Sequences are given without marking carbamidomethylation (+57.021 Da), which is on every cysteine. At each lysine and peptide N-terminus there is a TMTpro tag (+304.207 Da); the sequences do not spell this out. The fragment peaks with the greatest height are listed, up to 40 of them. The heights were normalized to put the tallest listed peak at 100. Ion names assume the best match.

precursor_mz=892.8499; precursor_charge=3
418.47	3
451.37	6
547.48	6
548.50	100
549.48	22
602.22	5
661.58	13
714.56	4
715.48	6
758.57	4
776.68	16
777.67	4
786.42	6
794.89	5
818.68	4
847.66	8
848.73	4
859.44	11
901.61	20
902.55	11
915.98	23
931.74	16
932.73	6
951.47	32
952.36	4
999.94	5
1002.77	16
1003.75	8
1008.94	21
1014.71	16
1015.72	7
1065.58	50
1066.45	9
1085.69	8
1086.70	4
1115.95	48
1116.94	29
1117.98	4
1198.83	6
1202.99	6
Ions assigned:
y1+: 451.37
y2+: 548.50
y3+: 661.58
y4+: 776.68
y5+: 847.66
b1+: 418.47
b5+: 818.68
b6+: 931.74
b7+: 1002.77
b8+: 1115.95
b9+: 1202.99
b9++: 602.22
b13++: 859.44
b14++: 915.98
b15++: 951.47
b16++: 1008.94
b17++: 1065.58
y4-H2O+: 758.57
y17-H2O++: 1085.69
y2+ iso1: 549.48
y4+ iso1: 777.67
y5+ iso1: 848.73
b6+ iso1: 932.73
b7+ iso1: 1003.75
b8+ iso1: 1116.94
Proposed peptide: LAESLLALSQQEELADLPK, probability 99%
Mass error: +1.4 ppm | Explained intensity: 81% | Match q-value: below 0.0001 | Source protein: U3 small nucleolar RNA-associated protein 14 homolog A (UTP14A, Q9BVJ6) | Protein's organism: Homo sapiens

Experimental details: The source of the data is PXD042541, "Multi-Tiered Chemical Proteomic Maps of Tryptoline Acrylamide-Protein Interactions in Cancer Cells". The sample was sourced from Homo sapiens. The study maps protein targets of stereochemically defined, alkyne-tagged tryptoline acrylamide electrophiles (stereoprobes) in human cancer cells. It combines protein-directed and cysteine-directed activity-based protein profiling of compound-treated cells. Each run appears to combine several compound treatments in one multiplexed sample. Proteins were subjected to digestion with trypsin. Dissociation method: CID. Expect fragment mass errors of up to 0.5 m/z.